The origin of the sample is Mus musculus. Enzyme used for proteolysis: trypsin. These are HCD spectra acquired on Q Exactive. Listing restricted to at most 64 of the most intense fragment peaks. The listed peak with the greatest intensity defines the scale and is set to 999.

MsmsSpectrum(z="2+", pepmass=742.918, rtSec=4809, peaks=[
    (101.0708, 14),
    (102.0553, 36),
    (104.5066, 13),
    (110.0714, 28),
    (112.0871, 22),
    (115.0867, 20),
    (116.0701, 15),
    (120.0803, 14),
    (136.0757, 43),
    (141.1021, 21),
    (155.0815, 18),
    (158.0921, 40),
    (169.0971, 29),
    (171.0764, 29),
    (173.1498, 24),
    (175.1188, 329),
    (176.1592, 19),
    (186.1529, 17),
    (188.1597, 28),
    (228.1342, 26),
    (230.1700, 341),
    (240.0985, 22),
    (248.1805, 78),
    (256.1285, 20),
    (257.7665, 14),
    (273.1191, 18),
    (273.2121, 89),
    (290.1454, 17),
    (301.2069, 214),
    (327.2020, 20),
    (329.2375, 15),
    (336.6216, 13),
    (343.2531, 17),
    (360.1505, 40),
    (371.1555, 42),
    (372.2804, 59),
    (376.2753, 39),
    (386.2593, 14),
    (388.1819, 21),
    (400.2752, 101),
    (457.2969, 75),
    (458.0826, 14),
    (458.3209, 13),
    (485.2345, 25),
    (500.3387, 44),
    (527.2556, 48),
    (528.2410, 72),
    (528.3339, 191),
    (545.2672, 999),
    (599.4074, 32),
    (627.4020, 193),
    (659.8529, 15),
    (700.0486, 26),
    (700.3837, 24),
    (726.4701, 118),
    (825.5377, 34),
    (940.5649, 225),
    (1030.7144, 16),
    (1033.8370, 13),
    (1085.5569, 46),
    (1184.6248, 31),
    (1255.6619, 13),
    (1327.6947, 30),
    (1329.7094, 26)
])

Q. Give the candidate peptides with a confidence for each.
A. [TMT6plex]-AVGAVVVDPASDR
Estimated probability: 0.99

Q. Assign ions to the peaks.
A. [(112.0871, "immonium R-17"), (141.1021, "internal-PA-28"), (158.0921, "y(1)-17"), (169.0971, "internal-PA"), (175.1188, "y(1)"), (228.1342, "internal-VGA"), (230.1700, "whole tag"), (256.1285, "internal-PAS"), (273.1191, "y(2)-17"), (273.2121, "a(1)"), (290.1454, "y(2)"), (301.2069, "b(1)"), (327.2020, "internal-VGAV"), (360.1505, "y(3)-17"), (371.1555, "internal-DPAS"), (372.2804, "a(2)"), (400.2752, "b(2)"), (457.2969, "b(3)"), (500.3387, "a(4)"), (527.2556, "y(5)-18"), (528.2410, "y(5)-17"), (528.3339, "b(4)"), (545.2672, "y(5)"), (599.4074, "a(5)"), (627.4020, "b(5)"), (726.4701, "b(6)"), (825.5377, "b(7)"), (940.5649, "b(8)"), (1085.5569, "y(11)"), (1184.6248, "y(12)")]

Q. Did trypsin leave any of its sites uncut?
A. No site was missed.